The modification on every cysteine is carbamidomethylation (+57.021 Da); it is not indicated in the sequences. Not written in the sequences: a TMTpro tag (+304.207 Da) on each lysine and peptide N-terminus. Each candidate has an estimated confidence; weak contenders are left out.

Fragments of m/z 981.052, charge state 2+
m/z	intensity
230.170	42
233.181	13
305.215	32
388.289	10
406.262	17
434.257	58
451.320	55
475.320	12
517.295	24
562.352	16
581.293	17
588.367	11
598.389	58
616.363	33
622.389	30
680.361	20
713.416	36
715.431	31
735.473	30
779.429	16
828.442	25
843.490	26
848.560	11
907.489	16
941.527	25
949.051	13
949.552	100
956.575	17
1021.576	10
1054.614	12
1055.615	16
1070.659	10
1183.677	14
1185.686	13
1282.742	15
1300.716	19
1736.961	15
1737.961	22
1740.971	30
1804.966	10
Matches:
  EM[Oxidation]VVQLLDDFK	99%
Formula: C76[13C]14H147N15[15N]4O26S
Intensity explained: 54%
Cleavages seen: 10 of 10
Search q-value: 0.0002
Source protein: SRSF protein kinase 1 (SRPK1, Q96SB4)
Residues: 142-152
Neutral mass: 1960.089 Da
Stretches of unproven order: none
Peak annotations:
230.170	42	?
233.181	13	?
305.215	32	cleaved tag
388.289	10	?
406.262	17	a1
434.257	58	b1
451.320	55	y1
475.320	12	?
517.295	24	b2-CH4SO
562.352	16	?
581.293	17	b2
588.367	11	?
598.389	58	y2
616.363	33	b3-CH4SO
622.389	30	?
680.361	20	b3
713.416	36	y3
715.431	31	b4-CH4SO
735.473	30	?
779.429	16	b4
828.442	25	y4
843.490	26	b5-CH4SO
848.560	11	?
907.489	16	b5
941.527	25	y5
949.051	13	p-CH4SO++
949.552	100	?
956.575	17	b6-CH4SO
1021.576	10	?
1054.614	12	y6
1055.615	16	?
1070.659	10	?
1183.677	14	?
1185.686	13	?
1282.742	15	?
1300.716	19	?
1736.961	15	?
1737.961	22	?
1740.971	30	?
1804.966	10	?

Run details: Sample conditions: organism: Homo sapiens; influenza A virus; strain: A549; material: cells; fraction: F13. For digestion, trypsin was used. Fragmentation was carried out by HCD.